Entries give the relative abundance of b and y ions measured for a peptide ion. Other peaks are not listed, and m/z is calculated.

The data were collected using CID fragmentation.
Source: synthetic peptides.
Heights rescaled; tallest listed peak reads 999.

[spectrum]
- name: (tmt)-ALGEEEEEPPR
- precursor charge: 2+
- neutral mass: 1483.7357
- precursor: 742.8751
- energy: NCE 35
(272.172 20) "y2+"
(301.207 120) "b1+"
(369.224 749) "y3+"
(414.291 100) "b2+"
(471.313 40) "b3+"
(498.267 200) "y4+"
(600.355 170) "b4+"
(627.310 140) "y5+"
(729.398 150) "b5+"
(756.352 110) "y6+"
(858.441 210) "b6+"
(885.395 120) "y7+"
(987.483 430) "b7+"
(1014.437 30) "y8+"
(1071.459 180) "y9+"
(1116.526 999) "b8+"
(1184.543 150) "y10+"
(1213.579 20) "b9+"
(1310.631 20) "b10+"

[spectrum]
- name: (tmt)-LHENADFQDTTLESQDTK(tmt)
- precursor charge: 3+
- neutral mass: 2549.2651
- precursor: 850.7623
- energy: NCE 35
(343.254 11) "b1+"
(362.203 11) "b4++"
(376.276 376) "y1+"
(455.235 43) "b6++"
(477.323 279) "y2+"
(480.313 32) "b2+"
(525.287 11) "y7++"
(528.769 43) "b7++"
(575.811 21) "y8++"
(592.350 473) "y3+"
(609.356 32) "b3+"
(626.335 43) "y9++"
(650.312 290) "b9++"
(700.836 140) "b10++"
(720.409 279) "y4+"
(723.399 32) "b4+"
(747.878 21) "y11++"
(751.360 269) "b11++"
(794.436 129) "b5+"
(807.441 999) "y5+"
(821.412 64) "y12++"
(872.423 999) "b13++"
(909.463 107) "b6+"
(914.444 11) "y14++"
(915.939 408) "b14++"
(936.484 548) "y6+"
(971.466 333) "y15++"
(979.968 419) "b15++"
(1035.987 11) "y16++"
(1037.482 601) "b16++"
(1049.568 226) "y7+"
(1056.531 140) "b7+"
(1088.006 172) "b17++"
(1104.516 11) "y17++"
(1150.615 97) "y8+"
(1184.590 75) "b8+"
(1251.663 64) "y9+"
(1299.617 64) "b9+"
(1366.690 32) "y10+"
(1400.664 32) "b10+"
(1501.712 11) "b11+"
(1614.796 21) "b12+"

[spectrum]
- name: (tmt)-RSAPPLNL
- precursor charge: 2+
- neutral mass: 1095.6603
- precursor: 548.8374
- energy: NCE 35
(246.145 30) "y2+"
(321.200 30) "b4++"
(369.727 100) "b5++"
(386.271 20) "b1+"
(426.269 150) "b6++"
(456.282 50) "y4+"
(473.303 30) "b2+"
(483.290 999) "b7++"
(544.340 50) "b3+"
(553.334 40) "y5+"
(624.372 40) "y6+"
(641.393 20) "b4+"
(851.530 130) "b6+"
(965.573 10) "b7+"

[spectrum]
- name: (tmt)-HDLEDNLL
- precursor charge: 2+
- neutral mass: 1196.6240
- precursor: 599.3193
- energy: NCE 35
(245.186 20) "y2+"
(359.229 10) "y3+"
(420.208 20) "b5++"
(477.230 749) "b6++"
(482.256 40) "b2+"
(533.772 999) "b7++"
(724.383 50) "b4+"
(839.410 60) "b5+"
(953.453 90) "b6+"

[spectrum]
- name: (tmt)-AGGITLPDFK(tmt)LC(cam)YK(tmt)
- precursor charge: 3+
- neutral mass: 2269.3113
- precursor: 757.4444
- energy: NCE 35
(301.207 70) "b1+"
(358.229 42) "b2+"
(376.276 98) "y1+"
(415.250 113) "b3+"
(528.334 183) "b4+"
(539.339 127) "y2+"
(585.359 183) "y5++"
(629.382 239) "b5+"
(699.370 267) "y3+"
(716.407 56) "y7++"
(729.940 197) "b10++"
(742.466 310) "b6+"
(764.934 324) "y8++"
(786.482 113) "b11++"
(812.454 239) "y4+"
(821.476 98) "y9++"
(866.497 141) "b12++"
(871.999 113) "y10++"
(928.541 56) "y11++"
(948.029 42) "b13++"
(954.546 999) "b8+"
(957.052 225) "y12++"
(985.563 310) "y13++"
(1101.614 28) "b9+"
(1169.712 28) "y5+"
(1316.780 28) "y6+"
(1431.807 14) "y7+"
(1528.860 113) "y8+"

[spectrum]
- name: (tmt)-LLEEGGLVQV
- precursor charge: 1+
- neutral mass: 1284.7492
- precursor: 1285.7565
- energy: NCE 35
(456.338 40) "b2+"
(585.381 110) "b3+"
(714.424 180) "b4+"
(771.445 90) "b5+"
(828.466 240) "b6+"
(941.551 679) "b7+"
(943.509 20) "y9+"
(1040.619 999) "b8+"
(1168.677 549) "b9+"

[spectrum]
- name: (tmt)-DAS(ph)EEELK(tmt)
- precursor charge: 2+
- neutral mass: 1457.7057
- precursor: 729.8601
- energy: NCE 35
(345.197 807) "b1+"
(374.226 13) "y4++"
(376.276 935) "y1+"
(416.234 372) "b2+"
(489.360 871) "y2+"
(557.765 38) "y7++"
(583.233 103) "b3+"
(618.402 628) "y3+"
(712.275 897) "b4+"
(747.445 525) "y4+"
(841.318 346) "b5+"
(876.488 999) "y5+"
(970.360 474) "b6+"
(1043.486 179) "y6+"
(1083.444 449) "b7+"
(1114.523 231) "y7+"